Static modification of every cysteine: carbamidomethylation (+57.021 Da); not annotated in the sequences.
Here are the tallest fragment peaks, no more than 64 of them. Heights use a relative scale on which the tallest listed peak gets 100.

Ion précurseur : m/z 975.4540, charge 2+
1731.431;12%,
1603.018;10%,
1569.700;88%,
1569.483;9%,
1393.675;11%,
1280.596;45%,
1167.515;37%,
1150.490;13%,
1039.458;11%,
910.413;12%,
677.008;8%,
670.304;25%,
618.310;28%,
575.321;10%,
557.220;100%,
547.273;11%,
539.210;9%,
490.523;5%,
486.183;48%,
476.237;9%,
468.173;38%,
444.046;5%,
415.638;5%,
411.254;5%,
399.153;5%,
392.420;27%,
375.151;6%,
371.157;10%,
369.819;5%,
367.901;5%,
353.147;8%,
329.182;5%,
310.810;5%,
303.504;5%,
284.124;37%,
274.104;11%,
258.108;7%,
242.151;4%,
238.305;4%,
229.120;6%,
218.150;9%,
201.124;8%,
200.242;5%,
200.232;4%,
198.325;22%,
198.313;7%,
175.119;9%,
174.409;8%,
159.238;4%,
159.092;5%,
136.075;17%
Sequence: (pyro)-QATSDALIQEYEAAEEAK, high, 99%
PTMs: cyclisation to pyroglutamate on the N-terminus
Matched intensity: 65%
Bond coverage: 12 of 17
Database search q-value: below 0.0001
Precursor neutral mass: 1948.893 Da
Peak annotations: 136.075: Y immonium, 201.124: y2-NH3, 218.150: y2, 242.151: internal IQ, 258.108: internal QE, 274.104: internal SDA, 284.124: b3, 329.182: y3-H2O, 353.147: b4-H2O, 371.157: b4, 375.151: internal ATSD, 468.173: b5-H2O, 476.237: y4, 486.183: b5, 539.210: b6-H2O, 547.273: y5, 557.220: b6, 618.310: y6, 670.304: b7, 910.413: y8, 1039.458: y9, 1150.490: y10-NH3, 1167.515: y10, 1280.596: y11, 1393.675: y12

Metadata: Sample: Schistosoma mansoni. Sample details: material: esophageal fragment; time: adult, 45 days after mouse infection. Digestion enzyme: trypsin.